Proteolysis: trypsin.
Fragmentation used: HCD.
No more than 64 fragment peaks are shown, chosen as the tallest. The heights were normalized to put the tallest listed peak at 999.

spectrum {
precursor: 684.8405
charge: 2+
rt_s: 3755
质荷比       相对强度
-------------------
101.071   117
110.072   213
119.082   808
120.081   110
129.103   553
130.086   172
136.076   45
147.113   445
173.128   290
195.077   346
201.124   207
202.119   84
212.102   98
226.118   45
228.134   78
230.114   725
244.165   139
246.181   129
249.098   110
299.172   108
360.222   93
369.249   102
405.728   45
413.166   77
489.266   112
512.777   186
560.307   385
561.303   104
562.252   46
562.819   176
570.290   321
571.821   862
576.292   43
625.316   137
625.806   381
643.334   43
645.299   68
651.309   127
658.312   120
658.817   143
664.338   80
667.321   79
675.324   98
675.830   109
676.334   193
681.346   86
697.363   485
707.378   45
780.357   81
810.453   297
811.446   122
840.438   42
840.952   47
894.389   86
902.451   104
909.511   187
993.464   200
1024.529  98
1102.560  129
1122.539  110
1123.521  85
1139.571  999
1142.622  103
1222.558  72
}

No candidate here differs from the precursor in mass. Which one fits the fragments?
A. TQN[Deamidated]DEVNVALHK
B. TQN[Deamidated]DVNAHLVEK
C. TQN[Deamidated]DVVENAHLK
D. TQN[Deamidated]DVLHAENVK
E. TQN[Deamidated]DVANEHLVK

Candidate D.

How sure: 99%
Annotation: 147.113 y1, 246.181 y2, 360.222 y3, 489.266 y4, 560.307 y5, 697.363 y6, 810.453 y7, 405.728 y7²⁺, 909.511 y8, 1024.529 y9, 512.777 y9²⁺, 1139.571 y10, 570.290 y10²⁺, 230.114 b2, 1123.521 b10, 562.252 b10²⁺, 1222.558 b11, 129.103 y1-H2O, 130.086 y1-NH3, 1122.539 y10-NH3, 625.316 y11-H2O²⁺, 625.806 y11-NH3²⁺, 212.102 b2-H2O, 202.119 a2, 675.830 parent-H2O²⁺, 676.334 parent-NH3²⁺, 101.071 imm(Q), 110.072 imm(H)